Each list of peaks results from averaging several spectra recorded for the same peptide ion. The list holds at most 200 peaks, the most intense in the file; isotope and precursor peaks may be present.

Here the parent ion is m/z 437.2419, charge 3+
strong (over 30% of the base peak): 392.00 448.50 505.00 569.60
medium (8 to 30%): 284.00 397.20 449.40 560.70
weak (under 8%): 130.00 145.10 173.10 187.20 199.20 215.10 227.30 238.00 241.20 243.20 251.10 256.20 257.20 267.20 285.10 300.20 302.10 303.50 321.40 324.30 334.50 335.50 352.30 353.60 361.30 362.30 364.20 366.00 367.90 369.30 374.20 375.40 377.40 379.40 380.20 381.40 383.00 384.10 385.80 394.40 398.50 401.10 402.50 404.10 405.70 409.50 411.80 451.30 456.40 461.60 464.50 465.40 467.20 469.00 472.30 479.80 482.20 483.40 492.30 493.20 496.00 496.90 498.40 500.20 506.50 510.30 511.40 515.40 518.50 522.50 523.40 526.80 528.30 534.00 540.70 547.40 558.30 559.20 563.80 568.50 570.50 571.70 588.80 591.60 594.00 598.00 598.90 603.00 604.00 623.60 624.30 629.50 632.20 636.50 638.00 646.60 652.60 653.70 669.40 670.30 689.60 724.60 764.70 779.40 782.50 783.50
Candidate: DGELLITLNGHK (confidence 0.99)
Mods: none
Calculated monoisotopic mass: 1308.7038 Da
Share of listed intensity explained: 66%
Protein: Uncharacterized WD repeat-containing protein C3D6.12 (SPBC3D6.12, P87177)
Location: 93-104
Residues whose order the peaks leave open: T7-K12
Fragment annotation:
y9++	505.00
y10++	569.60
y8++	448.50
y7++	392.00
y2 or b3-H2O	284.00
b4-H2O	397.20
y10-H2O++ or y10-NH3++	560.70
y6	669.40
y11++	598.00
b3	302.10
b5-H2O	510.30
y6++	335.50
b2	173.10
y7	782.50
b6++	321.40
y6 M+1	670.30
b5-H2O M+1	511.40
y7 M+1	783.50

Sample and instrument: The biological material was derived from Schizosaccharomyces pombe. Precursor fragmentation: CID. The fragment scans are low resolution (about ±0.5 m/z).